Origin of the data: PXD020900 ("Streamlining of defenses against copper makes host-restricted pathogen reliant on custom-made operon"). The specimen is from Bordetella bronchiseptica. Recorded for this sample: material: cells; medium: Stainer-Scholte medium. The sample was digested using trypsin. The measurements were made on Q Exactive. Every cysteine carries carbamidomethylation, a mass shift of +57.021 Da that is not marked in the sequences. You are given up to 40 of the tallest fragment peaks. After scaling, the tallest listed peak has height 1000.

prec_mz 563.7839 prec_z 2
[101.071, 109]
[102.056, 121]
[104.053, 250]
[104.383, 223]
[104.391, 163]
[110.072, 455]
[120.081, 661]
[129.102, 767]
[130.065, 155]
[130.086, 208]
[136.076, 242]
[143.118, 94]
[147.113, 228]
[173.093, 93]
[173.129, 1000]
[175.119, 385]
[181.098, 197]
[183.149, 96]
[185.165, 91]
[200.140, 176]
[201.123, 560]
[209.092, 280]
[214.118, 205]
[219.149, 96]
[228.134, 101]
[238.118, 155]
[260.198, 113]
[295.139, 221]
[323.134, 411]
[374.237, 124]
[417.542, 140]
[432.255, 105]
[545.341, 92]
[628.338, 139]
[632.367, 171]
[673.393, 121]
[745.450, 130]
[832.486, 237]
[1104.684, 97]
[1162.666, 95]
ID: [Gln->pyro-Glu]-QPGGMEAVNLK
Assignment confidence: 99%
Close rivals: -
Calculated mass: 1125.5488 Da
Mass error: +3.9 ppm
Backbone bonds with an ion: 6 of 10
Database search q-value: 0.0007
Observed mass: 1125.553 Da
Fragment assignments:
ion	m/z
Q immonium	101.071
E immonium	102.056
M immonium	104.053
y1-H2O	129.102
y1-NH3	130.086
y1	147.113
a2	181.098
b2	209.092
a3	238.118
y2	260.198
a4	295.139
b4	323.134
y3	374.237
y6	673.393